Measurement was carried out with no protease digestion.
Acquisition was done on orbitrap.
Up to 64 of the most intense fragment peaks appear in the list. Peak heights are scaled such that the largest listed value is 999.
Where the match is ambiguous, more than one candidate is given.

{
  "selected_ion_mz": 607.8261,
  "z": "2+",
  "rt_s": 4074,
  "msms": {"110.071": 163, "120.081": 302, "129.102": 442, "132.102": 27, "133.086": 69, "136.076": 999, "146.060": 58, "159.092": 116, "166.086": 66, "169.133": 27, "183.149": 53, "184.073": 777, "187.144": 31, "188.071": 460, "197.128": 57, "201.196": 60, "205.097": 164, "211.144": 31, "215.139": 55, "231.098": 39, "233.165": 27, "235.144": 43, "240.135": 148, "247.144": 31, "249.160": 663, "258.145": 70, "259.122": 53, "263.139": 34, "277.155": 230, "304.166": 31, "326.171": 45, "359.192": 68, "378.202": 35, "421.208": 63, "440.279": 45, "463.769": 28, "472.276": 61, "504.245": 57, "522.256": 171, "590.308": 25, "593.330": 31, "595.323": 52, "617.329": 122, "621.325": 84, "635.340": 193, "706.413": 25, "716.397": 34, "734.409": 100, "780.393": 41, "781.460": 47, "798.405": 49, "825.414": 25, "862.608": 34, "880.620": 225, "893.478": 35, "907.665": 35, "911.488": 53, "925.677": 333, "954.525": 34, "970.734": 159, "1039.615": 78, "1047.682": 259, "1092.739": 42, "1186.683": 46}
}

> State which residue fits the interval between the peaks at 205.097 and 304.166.
gap=99.069; residue=valine (V); residue mass=99.068

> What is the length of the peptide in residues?
9 residues long.

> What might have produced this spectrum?
LYLTEKYVW (90%); or YLGLSTYLVW (5%)

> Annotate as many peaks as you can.
136.08: imm. Y; 159.09: imm. W; 205.10: y1; 249.16: a2; 277.16: b2; 304.17: y2; 359.19: internal-TEK; 378.20: internal-YLT; 421.21: internal-EKY; 472.28: internal-LTEK; 522.26: internal-TEKY; 595.32: y4; 825.41: y6; 893.48: b7-H2O; 911.49: b7

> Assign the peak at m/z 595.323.
That peak, m/z 595.323, is y4: the last 4 residues (KYVW), charge 1+.

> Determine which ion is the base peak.
Identity of m/z 136.076: imm. Y - the immonium ion of tyrosine.